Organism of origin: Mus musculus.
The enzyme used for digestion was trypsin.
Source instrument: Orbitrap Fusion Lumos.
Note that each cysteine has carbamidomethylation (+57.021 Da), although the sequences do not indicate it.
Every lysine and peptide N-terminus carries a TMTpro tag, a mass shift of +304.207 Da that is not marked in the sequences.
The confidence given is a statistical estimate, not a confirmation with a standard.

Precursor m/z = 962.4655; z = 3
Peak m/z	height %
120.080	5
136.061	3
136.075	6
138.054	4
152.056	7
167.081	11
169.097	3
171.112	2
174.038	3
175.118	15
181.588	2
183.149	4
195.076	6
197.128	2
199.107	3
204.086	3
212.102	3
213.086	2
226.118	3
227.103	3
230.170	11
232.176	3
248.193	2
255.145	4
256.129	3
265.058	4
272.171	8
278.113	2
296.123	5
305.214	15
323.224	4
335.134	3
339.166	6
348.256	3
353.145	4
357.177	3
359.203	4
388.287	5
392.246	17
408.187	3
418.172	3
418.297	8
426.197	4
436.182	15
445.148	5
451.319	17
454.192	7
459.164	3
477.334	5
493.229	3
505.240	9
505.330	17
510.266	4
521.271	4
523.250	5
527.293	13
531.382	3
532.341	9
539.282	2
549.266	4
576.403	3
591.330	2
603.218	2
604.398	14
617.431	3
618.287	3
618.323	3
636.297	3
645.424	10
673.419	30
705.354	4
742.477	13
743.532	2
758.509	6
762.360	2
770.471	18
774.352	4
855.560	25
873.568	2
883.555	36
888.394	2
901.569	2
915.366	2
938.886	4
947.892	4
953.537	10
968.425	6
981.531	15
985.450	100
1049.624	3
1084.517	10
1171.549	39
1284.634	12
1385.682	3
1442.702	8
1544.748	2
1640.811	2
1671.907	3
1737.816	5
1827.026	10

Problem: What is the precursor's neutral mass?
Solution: 2884.375 Da, calculated as (m/z − 1.00728) × 3.

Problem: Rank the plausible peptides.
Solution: SLVS(+79.97)PIPS(+79.97)PTGTISVPNSCPASPR
Chance of being right: 95%

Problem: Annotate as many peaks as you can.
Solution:
169.10  int. PA
171.11  int. PT-CO
175.12  y1
197.13  int. VP
199.11  int. PT
212.10  int. PN
255.15  y2-NH3
256.13  int. PTG
265.06  int. S(+79.97)P
272.17  y2
305.21  intact tag
357.18  int. PTGT
359.20  y3
392.25  b1
459.16  int. PNSC
477.33  a2
493.23  y9++
505.33  b2
510.27  y5-NH3
527.29  y5
576.40  a3
604.40  b3
673.42  b4-H3PO4
770.47  b5-H3PO4
774.35  y7
883.56  b6-H3PO4
888.39  y8
953.54  a6
968.43  y9-NH3
981.53  b6
985.45  y9
1084.52  y10
1171.55  y11
1284.63  y12
1385.68  y13
1442.70  y14
1640.81  y16

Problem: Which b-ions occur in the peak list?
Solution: b1, b2, b3 and b6.

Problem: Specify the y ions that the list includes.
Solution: y1, y2, y3, y5, y7, y8, y9, y10, y11, y12, y13, y14 and y16.

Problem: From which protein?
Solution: Forkhead box protein K1 (Foxk1, P42128), residues 222 to 245.

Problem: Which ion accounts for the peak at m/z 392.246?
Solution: The peak at m/z 392.246 is assigned to b1, which represents the first residue (S), charge 1+.